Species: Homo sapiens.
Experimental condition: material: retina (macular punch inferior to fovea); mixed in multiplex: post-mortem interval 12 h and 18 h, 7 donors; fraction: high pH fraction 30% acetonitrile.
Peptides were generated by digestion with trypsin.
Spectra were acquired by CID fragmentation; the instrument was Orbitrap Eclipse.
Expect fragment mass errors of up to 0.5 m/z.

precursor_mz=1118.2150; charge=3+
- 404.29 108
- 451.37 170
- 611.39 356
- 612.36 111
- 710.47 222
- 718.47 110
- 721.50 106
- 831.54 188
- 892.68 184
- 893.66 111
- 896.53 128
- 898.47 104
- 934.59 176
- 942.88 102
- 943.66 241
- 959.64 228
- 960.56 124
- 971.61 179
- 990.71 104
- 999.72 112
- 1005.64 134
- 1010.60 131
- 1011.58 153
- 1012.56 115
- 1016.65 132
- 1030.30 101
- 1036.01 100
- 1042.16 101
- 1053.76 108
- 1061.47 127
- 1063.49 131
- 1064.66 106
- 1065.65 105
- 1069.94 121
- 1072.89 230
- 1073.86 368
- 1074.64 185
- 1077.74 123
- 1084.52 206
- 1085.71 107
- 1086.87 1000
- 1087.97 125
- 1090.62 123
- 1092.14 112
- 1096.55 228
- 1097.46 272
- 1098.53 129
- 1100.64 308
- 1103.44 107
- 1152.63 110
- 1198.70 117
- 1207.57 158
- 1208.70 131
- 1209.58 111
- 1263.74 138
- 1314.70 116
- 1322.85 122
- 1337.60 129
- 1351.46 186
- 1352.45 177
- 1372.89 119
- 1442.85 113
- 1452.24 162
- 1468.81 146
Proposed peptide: [+304.2071]-VWQIQSC[+47.9847]SALTGEGVQDGMNWVC[+57.0215]K[+304.2071]
How sure: 85%
Not ruled out: anything else (prob. 15%)
Mods: a TMTpro tag on the N-terminus, trioxidation on C7, carbamidomethylation on C23 and a TMTpro tag on K24
Molecular formula: C131[13C]14H228N34[15N]4O46S3
Calculated mass: 3351.6183 Da
Error: +1.4 ppm
Matched intensity: 27%
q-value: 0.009
From protein: ADP-ribosylation factor-like protein 3 (ARL3, P36405)
Neutral mass: 3351.623 Da
Residues whose order the peaks leave open: W2-Q3, S6-A9, G12-V15, Q16-D17, G18-M19
Assignments: 404.29 [b1] | 451.37 [y1] | 611.39 [y2] | 612.36 [y2 isotope] | 710.47 [y3] | 718.47 [b3] | 721.50 [y9 2+] | 831.54 [b4] | 892.68 [y13 2+] | 896.53 [y4] | 959.64 [b5] | 960.56 [b5 isotope] | 999.72 [y15 2+] | 1010.60 [y5] | 1011.58 [b16-H2O 2+] | 1198.70 [y7] | 1442.85 [b23-H2O 2+] | 1468.81 [b10]